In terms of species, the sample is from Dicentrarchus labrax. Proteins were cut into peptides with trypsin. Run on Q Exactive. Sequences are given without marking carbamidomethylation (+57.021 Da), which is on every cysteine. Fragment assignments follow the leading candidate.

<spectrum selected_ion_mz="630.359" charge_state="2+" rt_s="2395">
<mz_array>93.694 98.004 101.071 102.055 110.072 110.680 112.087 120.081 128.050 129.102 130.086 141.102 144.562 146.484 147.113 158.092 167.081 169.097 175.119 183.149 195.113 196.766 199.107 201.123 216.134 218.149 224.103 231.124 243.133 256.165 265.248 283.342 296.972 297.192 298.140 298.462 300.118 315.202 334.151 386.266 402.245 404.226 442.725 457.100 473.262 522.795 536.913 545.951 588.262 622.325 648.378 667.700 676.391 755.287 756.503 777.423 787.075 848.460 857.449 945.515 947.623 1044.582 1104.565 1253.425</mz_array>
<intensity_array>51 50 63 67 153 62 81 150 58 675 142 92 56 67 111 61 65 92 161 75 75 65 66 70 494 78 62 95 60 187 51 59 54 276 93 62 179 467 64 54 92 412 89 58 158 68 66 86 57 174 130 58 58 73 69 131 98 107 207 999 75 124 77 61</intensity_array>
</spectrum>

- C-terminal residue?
  Arginine, i.e. R.

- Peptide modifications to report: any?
  No, none to report.

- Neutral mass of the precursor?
  Neutral mass: 1258.703 Da; formula: (m/z − 1.00728) × 2.

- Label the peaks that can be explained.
  y1 (175.119), y3 (402.245), y5 (648.378), y6 (777.423), y7 (848.460), y8 (945.515), y8^2 (473.262), y9 (1044.582), y9^2 (522.795), b2 (216.134), b3 (315.202), y1-17 (158.092), b2-17 (199.107), b3-18 (297.192), internal PA-28 (141.102), internal PA (169.097), internal PAE (298.140), imm. Q (101.071), imm. E (102.055), imm. R-17 (112.087), imm. F (120.081)

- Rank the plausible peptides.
  SKVPAEFVVQR 99%

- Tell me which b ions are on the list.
  b2 and b3.